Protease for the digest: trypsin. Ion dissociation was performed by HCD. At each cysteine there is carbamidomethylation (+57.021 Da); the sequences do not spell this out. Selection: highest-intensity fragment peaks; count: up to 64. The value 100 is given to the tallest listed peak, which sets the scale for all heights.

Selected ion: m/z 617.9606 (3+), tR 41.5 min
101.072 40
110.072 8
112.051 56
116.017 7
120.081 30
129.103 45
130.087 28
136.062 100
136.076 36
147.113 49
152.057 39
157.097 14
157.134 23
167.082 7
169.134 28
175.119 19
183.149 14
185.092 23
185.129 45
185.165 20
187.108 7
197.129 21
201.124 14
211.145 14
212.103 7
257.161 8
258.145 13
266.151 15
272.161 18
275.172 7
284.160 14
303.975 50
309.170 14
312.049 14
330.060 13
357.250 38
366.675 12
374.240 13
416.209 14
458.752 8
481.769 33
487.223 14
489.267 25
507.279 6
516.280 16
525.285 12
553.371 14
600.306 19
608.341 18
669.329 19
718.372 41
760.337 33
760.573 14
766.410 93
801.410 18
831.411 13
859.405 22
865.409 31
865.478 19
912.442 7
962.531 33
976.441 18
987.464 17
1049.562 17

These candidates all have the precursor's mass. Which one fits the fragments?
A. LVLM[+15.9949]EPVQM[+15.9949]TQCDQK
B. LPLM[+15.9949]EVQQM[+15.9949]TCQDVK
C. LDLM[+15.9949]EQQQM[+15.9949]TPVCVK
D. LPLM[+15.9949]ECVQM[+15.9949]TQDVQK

Pick D, LPLM[+15.9949]ECVQM[+15.9949]TQDVQK.

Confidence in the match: 99%
Fragment ions: Imm-Q at 101.07 | y1-H2O+ at 129.10 | y1-NH3+ at 130.09 | y1+ at 147.11 | a2+ at 183.15 | b2+ at 211.15 | y2-H2O+ at 257.16 | y2-NH3+ at 258.15 | y2+ at 275.17 | y5++ at 309.17 | y3+ at 374.24 | int(PLM[+15.9949]E) at 487.22 | y4+ at 489.27 | b5+ at 600.31 | y6+ at 718.37 | b6+ at 760.34 | y7-CH4SO+ at 801.41 | a7+ at 831.41 | b7+ at 859.41 | y7+ at 865.41 | y8-NH3+ at 976.44 | b8+ at 987.46